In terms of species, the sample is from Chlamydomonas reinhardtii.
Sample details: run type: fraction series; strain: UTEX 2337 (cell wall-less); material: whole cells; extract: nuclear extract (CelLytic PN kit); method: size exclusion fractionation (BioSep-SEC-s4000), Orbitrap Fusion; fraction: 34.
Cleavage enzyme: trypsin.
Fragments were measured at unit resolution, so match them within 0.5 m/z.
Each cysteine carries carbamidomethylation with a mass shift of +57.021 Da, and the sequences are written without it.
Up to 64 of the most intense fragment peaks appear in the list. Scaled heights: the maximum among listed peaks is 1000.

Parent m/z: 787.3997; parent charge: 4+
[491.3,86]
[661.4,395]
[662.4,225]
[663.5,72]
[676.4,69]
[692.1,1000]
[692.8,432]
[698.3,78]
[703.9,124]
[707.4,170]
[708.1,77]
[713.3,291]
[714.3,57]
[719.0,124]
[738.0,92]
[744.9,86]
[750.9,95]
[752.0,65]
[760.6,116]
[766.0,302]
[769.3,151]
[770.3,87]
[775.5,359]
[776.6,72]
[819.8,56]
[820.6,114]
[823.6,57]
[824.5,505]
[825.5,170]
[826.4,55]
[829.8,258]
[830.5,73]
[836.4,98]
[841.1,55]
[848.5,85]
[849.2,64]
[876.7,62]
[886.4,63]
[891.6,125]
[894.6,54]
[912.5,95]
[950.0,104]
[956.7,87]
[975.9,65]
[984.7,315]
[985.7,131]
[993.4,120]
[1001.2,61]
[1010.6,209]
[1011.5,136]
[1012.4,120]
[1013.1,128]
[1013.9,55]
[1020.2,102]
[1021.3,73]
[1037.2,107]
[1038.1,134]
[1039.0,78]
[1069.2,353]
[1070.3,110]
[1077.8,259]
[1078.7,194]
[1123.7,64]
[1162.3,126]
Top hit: VAELLDKEGFHNEKDIGQLWYGLALCK (probable, 90%)
Monoisotopic mass: 3145.5907 Da | Precursor error: -6.7 ppm | Backbone bonds with an ion: 7 of 26 | Observed mass: 3145.570 Da | Residues whose order the peaks leave open: V1-L4, L5-D6, K7-Q18, G22-L23, A24-K27
Labelled peaks: 824.5 = y7 | 661.4 = y6 | 775.5 = b20 3+ | 1069.2 = b19 2+ | 713.3 = b19 3+ | 662.4 = y6 13C | 1010.6 = y8 | 825.5 = y7 13C | 1011.5 = y8 13C | 1162.3 = b20 2+ | 836.4 = y21 3+ | 912.5 = y23 3+ | 491.3 = y4 | 1123.7 = y9